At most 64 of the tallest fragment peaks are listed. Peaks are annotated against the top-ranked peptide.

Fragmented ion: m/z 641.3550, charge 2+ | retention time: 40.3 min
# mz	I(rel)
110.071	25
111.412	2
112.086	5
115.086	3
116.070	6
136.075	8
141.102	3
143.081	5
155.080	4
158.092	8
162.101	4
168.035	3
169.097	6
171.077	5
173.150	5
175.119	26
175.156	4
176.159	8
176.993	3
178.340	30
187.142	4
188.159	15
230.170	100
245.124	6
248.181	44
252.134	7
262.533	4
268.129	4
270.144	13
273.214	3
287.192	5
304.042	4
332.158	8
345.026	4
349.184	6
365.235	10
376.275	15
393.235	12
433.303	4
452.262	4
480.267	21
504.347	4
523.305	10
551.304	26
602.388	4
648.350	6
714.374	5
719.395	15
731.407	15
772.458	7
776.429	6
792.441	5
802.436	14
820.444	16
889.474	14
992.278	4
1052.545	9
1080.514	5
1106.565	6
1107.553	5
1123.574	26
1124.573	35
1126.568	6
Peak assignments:
112.086 imm(R-NH3)
136.075 imm(Y)
158.092 y1-NH3
175.119 y1
230.170 whole tag
245.124 y2-NH3
252.134 internal PAT-H2O
270.144 internal PAT
332.158 y3-NH3
349.184 y3
365.235 a1
393.235 b1
480.267 b2
523.305 a3
551.304 b3
714.374 y7-NH3
719.395 b5
731.407 y7
802.436 y8
820.444 b6
889.474 y9
Candidate: [TMT6plex]-YSAPATLSSR, firm, 99%
PTMs: a TMT 6/10/11-plex tag on the N-terminus
Chemical formula: C53[13C]4H93N14[15N]O18
Calculated monoisotopic mass: 1280.6928 Da
Error: +2.1 ppm
Bond coverage: 7 of 9
Source protein: PDZ and LIM domain protein 2 (PDLIM2, Q96JY6)
Protein positions: 342-351
Species: Homo sapiens
Order not fixed by the main ion series: P4-A5

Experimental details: Origin (species): Homo sapiens. Conditions of this sample: material: lower extremity artery. Digestion: trypsin. Run on TripleTOF 5600, fragmented with HCD.